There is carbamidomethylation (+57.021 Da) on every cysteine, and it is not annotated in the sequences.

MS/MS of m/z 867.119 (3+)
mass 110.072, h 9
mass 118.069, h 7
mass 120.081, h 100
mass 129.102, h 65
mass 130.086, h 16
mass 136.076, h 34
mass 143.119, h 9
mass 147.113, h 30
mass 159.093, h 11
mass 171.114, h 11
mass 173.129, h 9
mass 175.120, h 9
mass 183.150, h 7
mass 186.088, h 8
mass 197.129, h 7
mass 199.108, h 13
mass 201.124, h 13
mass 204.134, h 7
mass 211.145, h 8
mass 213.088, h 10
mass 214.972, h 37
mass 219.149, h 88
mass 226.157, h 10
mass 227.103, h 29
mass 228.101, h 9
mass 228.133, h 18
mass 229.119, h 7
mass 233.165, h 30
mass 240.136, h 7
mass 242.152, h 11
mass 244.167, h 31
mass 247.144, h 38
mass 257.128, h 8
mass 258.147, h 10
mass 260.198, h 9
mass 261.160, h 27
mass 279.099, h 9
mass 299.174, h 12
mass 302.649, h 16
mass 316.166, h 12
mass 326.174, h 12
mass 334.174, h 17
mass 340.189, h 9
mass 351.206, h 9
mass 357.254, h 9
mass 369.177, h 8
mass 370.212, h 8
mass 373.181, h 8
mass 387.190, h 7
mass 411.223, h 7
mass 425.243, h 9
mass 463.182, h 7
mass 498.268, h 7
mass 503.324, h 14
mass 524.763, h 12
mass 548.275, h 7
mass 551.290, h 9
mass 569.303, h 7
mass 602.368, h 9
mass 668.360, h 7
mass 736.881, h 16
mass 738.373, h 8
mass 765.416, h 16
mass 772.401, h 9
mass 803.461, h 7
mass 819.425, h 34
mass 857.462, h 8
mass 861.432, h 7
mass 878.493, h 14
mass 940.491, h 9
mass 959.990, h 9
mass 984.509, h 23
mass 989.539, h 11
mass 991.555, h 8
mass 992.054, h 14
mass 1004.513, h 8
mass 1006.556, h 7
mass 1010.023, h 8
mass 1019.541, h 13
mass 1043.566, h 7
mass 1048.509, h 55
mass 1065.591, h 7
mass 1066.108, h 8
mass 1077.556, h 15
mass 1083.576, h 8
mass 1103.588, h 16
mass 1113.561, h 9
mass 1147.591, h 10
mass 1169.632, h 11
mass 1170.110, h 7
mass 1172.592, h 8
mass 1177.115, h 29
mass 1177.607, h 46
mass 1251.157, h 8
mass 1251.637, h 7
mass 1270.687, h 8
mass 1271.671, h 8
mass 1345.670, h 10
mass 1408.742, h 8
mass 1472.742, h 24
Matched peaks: 147.113 [y1 +K], 503.324 [y4 +KVE], 765.416 [y6 +FD], 878.493 [y7 +L], 1006.556 [y8 +Q], 1169.632 [y9 +Y], 1270.687 [y10 +T], 940.491 [y15^2], 1019.541 [y17^2 +TG], 1177.115 [y20^2 +SLD], 247.144 [b2 +VF], 334.174 [b3 +S], 989.539 [b9], 1103.588 [b10 +N], 861.432 [b15^2], 129.102 [y1-H2O], 130.086 [y1-NH3], 258.147 [y2-H2O], 959.990 [y16-H2O^2], 316.166 [b3-H2O], 219.149 [a2], 387.190 [int LDTG], 120.081 [imm(F)], 136.076 [imm(Y)], 1177.607 [y20^2+i]
Candidates, best first: {"VFSLDTGRLNPETYQLFDKVEK": "near certain"}
PTMs: none
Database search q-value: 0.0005
From protein: Adenosine 5'-phosphosulfate reductase (LOC100828269, I1GU32)
Residues: 139-160
Stretches of unproven order: V1-F2, L4-D5, T6-G7, R8-L9, P11-E12, F17-D18, K19-E21

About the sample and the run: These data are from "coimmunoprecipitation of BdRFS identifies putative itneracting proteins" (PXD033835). Sample: Brachypodium distachyon. Conditions of this sample: material: leaf; health: healthy; extract: co-immunoprecipitation eluate, in-gel trypsin digest. The proteins were cleaved with trypsin. Fragment spectra were generated by HCD and measured on Q Exactive HF.